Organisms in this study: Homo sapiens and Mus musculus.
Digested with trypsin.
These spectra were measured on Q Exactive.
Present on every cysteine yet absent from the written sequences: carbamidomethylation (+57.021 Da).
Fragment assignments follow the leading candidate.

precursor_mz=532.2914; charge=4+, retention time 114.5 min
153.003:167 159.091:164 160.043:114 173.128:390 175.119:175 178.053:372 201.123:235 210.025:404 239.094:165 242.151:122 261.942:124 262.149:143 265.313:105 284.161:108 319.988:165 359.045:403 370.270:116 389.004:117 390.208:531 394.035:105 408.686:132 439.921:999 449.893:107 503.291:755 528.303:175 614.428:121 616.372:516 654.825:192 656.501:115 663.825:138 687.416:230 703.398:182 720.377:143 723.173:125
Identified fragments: 175.119 = y1, 262.149 = y2, 390.208 = y3, 503.291 = y4, 616.372 = y5, 687.416 = y6, 201.123 = b2, 663.825 = b12²⁺, 720.377 = b13²⁺, 654.825 = b12-H2O²⁺, 173.128 = a2, 242.151 = internal-LQ
Possible sequences:
  SLETEHKALTSEIALLQSR 90%
Chemical formula: C91H156N26O32; Monoisotopic mass: 2125.1379 Da; Error: -0.7 ppm; Explained intensity: 44%; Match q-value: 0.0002; Protein match: Dolichyl-diphosphooligosaccharide--protein glycosyltransferase subunit 1 (RPN1, P04843); Location: 518-536; Measured neutral mass: 2125.136 Da